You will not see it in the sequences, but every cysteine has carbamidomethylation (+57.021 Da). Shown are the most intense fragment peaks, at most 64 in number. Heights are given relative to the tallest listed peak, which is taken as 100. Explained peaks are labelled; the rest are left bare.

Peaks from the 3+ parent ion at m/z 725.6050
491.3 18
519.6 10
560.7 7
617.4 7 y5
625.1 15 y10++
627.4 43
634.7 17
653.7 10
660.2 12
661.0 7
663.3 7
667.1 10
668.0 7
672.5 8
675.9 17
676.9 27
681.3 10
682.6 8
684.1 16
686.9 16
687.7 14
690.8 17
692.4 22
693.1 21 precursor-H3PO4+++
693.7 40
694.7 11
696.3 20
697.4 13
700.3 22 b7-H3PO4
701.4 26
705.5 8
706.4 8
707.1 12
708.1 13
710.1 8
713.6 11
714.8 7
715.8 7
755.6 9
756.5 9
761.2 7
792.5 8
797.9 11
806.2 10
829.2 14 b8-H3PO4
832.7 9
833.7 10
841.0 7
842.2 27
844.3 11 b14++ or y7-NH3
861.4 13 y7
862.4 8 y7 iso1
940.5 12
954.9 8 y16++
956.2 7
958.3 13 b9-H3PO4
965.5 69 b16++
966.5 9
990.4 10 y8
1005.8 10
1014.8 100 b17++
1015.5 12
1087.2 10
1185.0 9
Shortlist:
1. S(+79.97)VGDDDEEEEEEDEEIVK - 90%
Elemental formula: C83H128N19O47P | Calculated monoisotopic mass: 2173.7948 Da | Precursor mass error: -0.7 ppm | Bonds covered: 7 of 17 | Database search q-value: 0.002 | Source protein: Serine/threonine-protein kinase BLUS1 (BLUS1, O23304) | Location: 326-343

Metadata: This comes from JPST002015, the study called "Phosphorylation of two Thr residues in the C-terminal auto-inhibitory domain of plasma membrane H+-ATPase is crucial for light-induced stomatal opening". Biological source: Arabidopsis thaliana. Guard cell protoplasts stopped with TCA; urea lysis, reduction/alkylation, Lys-C/trypsin digestion, phosphopeptide enrichment by HAMMOC (lactic acid-modified titania); nanoLC-MS/MS on C18, LTQ-Orbitrap, DDA top-10. The proteins underwent trypsin digestion. Spectra from LTQ Orbitrap. MS2 resolution: low (0.5 m/z tolerance).